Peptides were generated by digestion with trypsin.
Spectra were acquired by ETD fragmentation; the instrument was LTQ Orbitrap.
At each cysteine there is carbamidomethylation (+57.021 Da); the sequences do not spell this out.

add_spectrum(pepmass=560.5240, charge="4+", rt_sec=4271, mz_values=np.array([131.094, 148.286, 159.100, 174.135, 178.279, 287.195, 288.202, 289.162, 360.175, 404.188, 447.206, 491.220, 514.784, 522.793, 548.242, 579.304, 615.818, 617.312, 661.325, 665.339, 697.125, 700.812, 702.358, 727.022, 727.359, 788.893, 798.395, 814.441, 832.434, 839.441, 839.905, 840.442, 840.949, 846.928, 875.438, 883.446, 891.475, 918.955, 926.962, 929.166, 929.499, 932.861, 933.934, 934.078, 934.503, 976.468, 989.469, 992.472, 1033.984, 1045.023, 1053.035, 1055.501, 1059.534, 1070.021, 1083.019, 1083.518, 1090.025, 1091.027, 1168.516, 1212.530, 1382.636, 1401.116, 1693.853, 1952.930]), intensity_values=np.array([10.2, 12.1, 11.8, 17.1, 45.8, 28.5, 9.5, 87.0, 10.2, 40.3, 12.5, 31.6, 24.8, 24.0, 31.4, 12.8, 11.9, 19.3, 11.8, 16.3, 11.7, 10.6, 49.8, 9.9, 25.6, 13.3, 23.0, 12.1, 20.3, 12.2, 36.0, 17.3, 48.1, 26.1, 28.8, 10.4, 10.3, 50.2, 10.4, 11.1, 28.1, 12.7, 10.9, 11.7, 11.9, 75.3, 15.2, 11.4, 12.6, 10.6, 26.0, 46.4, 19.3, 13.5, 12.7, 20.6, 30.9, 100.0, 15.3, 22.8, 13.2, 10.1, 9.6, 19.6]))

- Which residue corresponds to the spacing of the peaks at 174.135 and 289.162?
  Peak-to-peak difference 115.027; matches aspartate (D), residue mass 115.027.

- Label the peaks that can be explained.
  z1: 131.09
c1: 174.14
z2: 287.20
z2+H: 288.20
c2: 289.16
c3: 404.19
c4: 491.22
z10(2+): 514.78
c5: 548.24
z11(2+): 579.30
c6: 661.33
z15(2+): 846.93
z16(2+): 875.44
z17(2+): 918.96
c17(2+): 933.93
z18(2+): 976.47
z19(2+): 1033.98
c19(2+): 1055.50
c10: 1212.53
c12: 1382.64
z15+H: 1693.85
z18+H: 1952.93

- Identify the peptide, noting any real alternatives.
  - RDDSGIYVCEGINEAGISRK (99%)

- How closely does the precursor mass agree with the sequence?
  The error is -1.3 ppm relative to the theoretical m/z of 560.5248.

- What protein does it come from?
  Vascular cell adhesion protein 1 (Vcam1, P29533), residues 571 to 590.